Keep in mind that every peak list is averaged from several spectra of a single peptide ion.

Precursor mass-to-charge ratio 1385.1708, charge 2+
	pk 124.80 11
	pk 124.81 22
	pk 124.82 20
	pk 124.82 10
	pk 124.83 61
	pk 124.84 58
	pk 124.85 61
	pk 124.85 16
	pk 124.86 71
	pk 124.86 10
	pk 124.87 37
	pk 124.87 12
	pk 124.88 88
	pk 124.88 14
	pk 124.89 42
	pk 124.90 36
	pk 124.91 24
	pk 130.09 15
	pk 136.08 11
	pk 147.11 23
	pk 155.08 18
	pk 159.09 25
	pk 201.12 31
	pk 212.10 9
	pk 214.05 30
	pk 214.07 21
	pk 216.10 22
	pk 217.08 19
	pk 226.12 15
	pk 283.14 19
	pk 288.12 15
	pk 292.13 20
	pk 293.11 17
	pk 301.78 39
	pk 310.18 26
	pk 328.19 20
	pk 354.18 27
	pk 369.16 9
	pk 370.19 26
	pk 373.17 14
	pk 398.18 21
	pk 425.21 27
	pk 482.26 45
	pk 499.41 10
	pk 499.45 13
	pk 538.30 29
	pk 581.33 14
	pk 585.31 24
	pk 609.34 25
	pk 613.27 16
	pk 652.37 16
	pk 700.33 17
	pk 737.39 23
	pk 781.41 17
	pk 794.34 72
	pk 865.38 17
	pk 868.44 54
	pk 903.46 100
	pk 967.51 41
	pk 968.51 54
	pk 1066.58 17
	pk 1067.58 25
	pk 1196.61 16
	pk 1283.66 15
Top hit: GPQAALAQISGLDANS[+79.9663]EVVSEAVTAYK [moderate, 75%]; alternatively GPQAALAQIS[+79.9663]GLDANSEVVSEAVTAYK [very weak, 20%]
These differ only in where the modification sits.
Source protein: Mannitol-1-phosphate 5-dehydrogenase (mtlD, P09424)
Protein positions: 353-379
Taxon: Escherichia coli
Marked peaks under the best match: 147.11 -> y1 +K, 310.18 -> y2 +Y, 482.26 -> y4 +TA, 581.33 -> y5 +V, 652.37 -> y6 +A, 781.41 -> y7 +E, 868.44 -> y8 +S, 967.51 -> y9 +V, 1066.58 -> y10 +V, 155.08 -> b2 +GP, 283.14 -> b3 +Q, 354.18 -> b4 +A, 425.21 -> b5 +A, 538.30 -> b6 +L, 609.34 -> b7 +A, 737.39 -> b8 +Q, 130.09 -> y1-NH3, 288.12 -> internal SEA, 328.19 -> internal EVV, 373.17 -> internal SGLD, 136.08 -> Imm-Y

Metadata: In terms of species, the sample is from Escherichia coli. Which fragmentation method? HCD.